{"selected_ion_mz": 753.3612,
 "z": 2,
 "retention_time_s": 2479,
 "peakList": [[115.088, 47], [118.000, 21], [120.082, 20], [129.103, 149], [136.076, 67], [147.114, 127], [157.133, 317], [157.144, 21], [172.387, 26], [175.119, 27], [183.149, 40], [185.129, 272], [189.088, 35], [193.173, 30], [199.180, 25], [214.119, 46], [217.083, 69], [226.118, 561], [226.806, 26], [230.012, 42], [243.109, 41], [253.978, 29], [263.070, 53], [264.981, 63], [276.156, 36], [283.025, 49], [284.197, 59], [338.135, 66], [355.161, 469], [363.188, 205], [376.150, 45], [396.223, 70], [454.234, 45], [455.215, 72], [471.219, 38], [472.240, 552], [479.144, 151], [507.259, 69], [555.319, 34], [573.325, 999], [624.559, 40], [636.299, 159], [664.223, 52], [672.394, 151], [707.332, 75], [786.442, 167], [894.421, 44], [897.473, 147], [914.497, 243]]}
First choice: SEM(ox)DIQNVPLSEK (confidence 0.99)
Modified residues: oxidation on M3
Cleavages seen: 9 of 12
Observed mass: 1504.708 Da
What each peak is: 573.33 = y5, 914.50 = y8, 363.19 = y3, 786.44 = y7, 479.14 = b4, 672.39 = y6, 129.10 = y1-H2O, 897.47 = y8-NH3, 147.11 = y1, 217.08 = b2, 471.22 = DIQN internal, 276.16 = y2, 189.09 = a2, 555.32 = y5-H2O

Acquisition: Origin (species): Homo sapiens. Precursors were fragmented using HCD.